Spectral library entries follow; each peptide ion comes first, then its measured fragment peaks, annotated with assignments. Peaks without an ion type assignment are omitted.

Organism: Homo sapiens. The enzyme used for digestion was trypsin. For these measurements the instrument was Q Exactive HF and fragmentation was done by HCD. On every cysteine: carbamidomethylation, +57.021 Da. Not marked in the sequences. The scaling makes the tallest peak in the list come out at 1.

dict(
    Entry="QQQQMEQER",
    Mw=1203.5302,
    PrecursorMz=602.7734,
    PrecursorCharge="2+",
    productMz=[593.767,692.302,948.419,240.098,175.119,561.262,820.359,368.156,432.220,239.114,257.125,101.071,304.162,803.336,496.216,543.251,466.208,465.707,102.055,802.354,930.404,415.194,1076.470],
    y=[1.00,0.61,0.59,0.58,0.57,0.51,0.37,0.35,0.33,0.33,0.30,0.28,0.17,0.15,0.14,0.09,0.09,0.09,0.08,0.08,0.07,0.06,0.06],
    label=["p-H2O 2+","y5","y7","b2-NH3","y1","y4","y6","b3-NH3","y3","b2-H2O","b2","a1","y2","y6-NH3","b4-NH3","y4-H2O","y7-H2O 2+ iso1","y7-H2O 2+","E immonium","y6-H2O","y7-H2O","y3-NH3","y8"]
)
Match confidence: almost certain

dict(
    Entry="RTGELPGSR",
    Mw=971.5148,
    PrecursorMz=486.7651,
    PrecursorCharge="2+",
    productMz=[175.119,478.252,158.092,816.423,557.308,102.055,477.761,399.199,444.221,112.087,157.109,529.309,416.227,715.370,798.412],
    y=[1.00,0.46,0.21,0.17,0.17,0.15,0.15,0.12,0.12,0.11,0.10,0.10,0.10,0.09,0.09],
    label=["y1","p-NH3 2+","y1-NH3","y8","b5","E immonium","p-H2O 2+","y4-NH3","b4","R-NH3 immonium","y1-H2O","y5","y4","y7","b8"]
)
Match confidence: almost certain